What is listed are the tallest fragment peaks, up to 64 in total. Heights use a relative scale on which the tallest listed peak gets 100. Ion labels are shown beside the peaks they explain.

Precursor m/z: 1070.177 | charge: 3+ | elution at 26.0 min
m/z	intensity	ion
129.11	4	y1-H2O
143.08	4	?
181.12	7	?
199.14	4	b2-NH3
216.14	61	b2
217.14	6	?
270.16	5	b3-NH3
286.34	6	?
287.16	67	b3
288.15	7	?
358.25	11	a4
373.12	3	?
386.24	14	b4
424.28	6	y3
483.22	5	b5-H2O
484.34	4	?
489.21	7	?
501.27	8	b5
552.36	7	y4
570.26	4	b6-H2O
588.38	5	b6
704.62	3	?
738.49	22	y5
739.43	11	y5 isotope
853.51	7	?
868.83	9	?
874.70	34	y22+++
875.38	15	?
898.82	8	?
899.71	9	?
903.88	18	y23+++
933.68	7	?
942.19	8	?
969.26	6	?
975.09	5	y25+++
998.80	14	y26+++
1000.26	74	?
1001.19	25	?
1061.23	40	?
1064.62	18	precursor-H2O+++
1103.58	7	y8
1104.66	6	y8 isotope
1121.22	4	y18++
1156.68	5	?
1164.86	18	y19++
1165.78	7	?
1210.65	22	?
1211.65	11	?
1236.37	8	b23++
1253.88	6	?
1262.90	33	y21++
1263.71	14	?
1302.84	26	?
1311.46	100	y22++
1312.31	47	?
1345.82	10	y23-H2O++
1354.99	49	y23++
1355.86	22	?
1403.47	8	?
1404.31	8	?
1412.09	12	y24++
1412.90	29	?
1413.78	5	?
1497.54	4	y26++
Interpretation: SQAVDSPPVSVNHYSANSHQHIDWKNYK
How sure: high
Modifications: none | Molecular formula: C141H206N42O45 | Intensity explained: 55% | Source protein: Rho GTPase-activating protein 21 (Arhgap21, Q6DFV3) | Protein positions: 358-385 | Measured neutral mass: 3207.509 Da | Order not fixed by the main ion series: S1-Q2, P8-V9, V11-Q20, H21-D23, N26-K28

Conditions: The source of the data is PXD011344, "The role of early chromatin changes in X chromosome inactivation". The sample comes from Mus musculus. enzyme=trypsin. Instrument used: Orbitrap Fusion. Fragmentation used: HCD. The fragment scans are low resolution (about ±0.5 m/z).